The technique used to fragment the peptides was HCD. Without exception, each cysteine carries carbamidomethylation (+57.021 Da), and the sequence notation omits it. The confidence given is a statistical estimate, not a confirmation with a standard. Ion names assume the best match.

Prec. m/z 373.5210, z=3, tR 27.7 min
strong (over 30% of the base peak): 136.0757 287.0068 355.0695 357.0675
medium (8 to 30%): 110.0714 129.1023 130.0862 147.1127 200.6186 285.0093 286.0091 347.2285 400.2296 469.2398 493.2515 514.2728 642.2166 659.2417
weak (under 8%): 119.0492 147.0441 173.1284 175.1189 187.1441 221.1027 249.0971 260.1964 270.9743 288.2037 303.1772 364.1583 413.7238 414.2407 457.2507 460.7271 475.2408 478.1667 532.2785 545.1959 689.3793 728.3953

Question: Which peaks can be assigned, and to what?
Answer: y1 147.1127 | y2 260.1964 | y3 347.2285 | y6 689.3793 | y7^2 413.7238 | b4 545.1959 | b5 659.2417 | y1-18 129.1023 | y1-17 130.0862 | y8-18^2 469.2398 | b5-17 642.2166 | imm. H 110.0714 | imm. Y 136.0757

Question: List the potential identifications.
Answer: YEHDNISLK
Assignment confidence: firm, 99%
Other contenders: none found

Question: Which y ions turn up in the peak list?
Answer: y1, y2, y3, y6 and y7.

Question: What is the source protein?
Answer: U3 small nucleolar RNA-associated protein 4 homolog (UTP4, Q969X6), residues 420 to 428.